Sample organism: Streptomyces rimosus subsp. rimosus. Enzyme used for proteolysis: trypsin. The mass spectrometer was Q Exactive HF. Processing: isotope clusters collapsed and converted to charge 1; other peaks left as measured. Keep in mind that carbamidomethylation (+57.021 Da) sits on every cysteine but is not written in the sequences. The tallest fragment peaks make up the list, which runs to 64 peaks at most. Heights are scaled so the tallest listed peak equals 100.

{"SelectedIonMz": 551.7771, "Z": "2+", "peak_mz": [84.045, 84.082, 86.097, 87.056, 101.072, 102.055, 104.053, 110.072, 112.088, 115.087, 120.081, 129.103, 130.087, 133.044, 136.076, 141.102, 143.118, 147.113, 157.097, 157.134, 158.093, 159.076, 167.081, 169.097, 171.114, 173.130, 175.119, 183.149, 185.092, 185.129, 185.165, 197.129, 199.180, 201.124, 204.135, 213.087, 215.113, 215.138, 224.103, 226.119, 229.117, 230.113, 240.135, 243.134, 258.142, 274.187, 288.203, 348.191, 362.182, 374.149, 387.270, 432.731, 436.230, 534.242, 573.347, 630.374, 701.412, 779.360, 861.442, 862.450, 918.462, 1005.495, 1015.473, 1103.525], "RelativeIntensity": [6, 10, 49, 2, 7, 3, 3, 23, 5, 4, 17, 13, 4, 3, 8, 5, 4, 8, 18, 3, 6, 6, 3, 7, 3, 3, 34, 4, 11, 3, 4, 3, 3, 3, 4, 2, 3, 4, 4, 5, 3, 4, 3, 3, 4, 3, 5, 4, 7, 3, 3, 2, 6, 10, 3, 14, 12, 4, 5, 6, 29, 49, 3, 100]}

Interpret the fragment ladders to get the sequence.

In neutral form, the 2+ precursor at m/z 551.7771 has a mass of 1101.540 Da.

y series read C-terminus first; origin at water plus a proton (19.018):
y1 175.119: +156.101 = R
y2 274.187: +99.068 = V
y3 387.270: +113.083 = L/I
y4 573.347: +186.077 = W
y5 630.374: +57.027 = G
y6 701.412: +71.038 = A
y7 861.442: +160.030 = C(+57.02)
y8 918.462: +57.020 = G
y9 1005.495: +87.033 = S
Difference between MH+ and the last y ion: 97.05 = P

PSGCAGWLVR matches; calculated mass 1101.539 Da. Note that the steps do not separate L from I.

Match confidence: 99%
Annotated peaks: 86.097 is immonium L/I, 1005.495 is y9+, 175.119 is y1+, 918.462 is y8+, 157.097 is a2+, 630.374 is y5+, 701.412 is y6+, 185.092 is b2+, 862.450 is y7+ 13C, 158.093 is y1-NH3+, 861.442 is y7+, 112.088 is immonium R-NH3, 224.103 is b3-H2O+, 274.187 is y2+, 387.270 is y3+, 133.044 is immonium C(cam), 573.347 is y4+, 167.081 is b2-H2O+